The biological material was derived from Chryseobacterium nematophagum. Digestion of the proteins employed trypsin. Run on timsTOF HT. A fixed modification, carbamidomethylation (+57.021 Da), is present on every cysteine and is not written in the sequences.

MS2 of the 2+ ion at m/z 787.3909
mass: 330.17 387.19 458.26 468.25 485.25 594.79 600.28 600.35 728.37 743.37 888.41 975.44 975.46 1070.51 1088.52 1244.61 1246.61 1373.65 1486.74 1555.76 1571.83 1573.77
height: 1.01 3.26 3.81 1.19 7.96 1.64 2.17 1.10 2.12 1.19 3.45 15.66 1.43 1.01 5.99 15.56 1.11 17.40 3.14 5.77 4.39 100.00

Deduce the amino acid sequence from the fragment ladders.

With a charge of 2+, the precursor at m/z 787.3909 amounts to 1572.767 Da as a neutral molecule.

From the C-terminus, the y series, with water plus one proton (19.018) as its origin:
y 485.25: +466.23 = an unassigned stretch
y 600.28: +115.03 = D
y 728.37: +128.09 = K
y 888.41: +160.04 = C(+57.02)
y 975.44: +87.03 = S
y 1088.52: +113.08 = L/I
y 1244.61: +156.09 = a gap that fits R, or G + V (order open)
y 1373.65: +129.04 = E
y 1486.74: +113.09 = L/I
Between the last y ion and the whole peptide (MH+): 87.03 = S

Series: b; read from: N-terminus; start: a proton (1.007):
b 330.17: +329.16 = an unassigned stretch
b 387.19: +57.02 = G

The complement of y 1088.52 lies 99.07 from b 387.19: V

The steps fix SLEGVLSCKD<gap 466.23>, where a mass stands for residues that they leave open. Each L may be isoleucine.

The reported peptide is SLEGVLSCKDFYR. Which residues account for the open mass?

The gap of 466.23 is FYR, calculated 466.233.
Its calculated mass is 1572.761 Da, and the precursor gives 1572.767.

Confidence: 0.99
Peak identities:
y3: 485.25
y4: 600.28
y5: 728.37
y6: 888.41
y7: 975.44
y8: 1088.52
y10: 1244.61
y11: 1373.65
y12: 1486.74
b3: 330.17
b4: 387.19
y8-H2O: 1070.51
b5-H2O: 468.25
p: 1573.77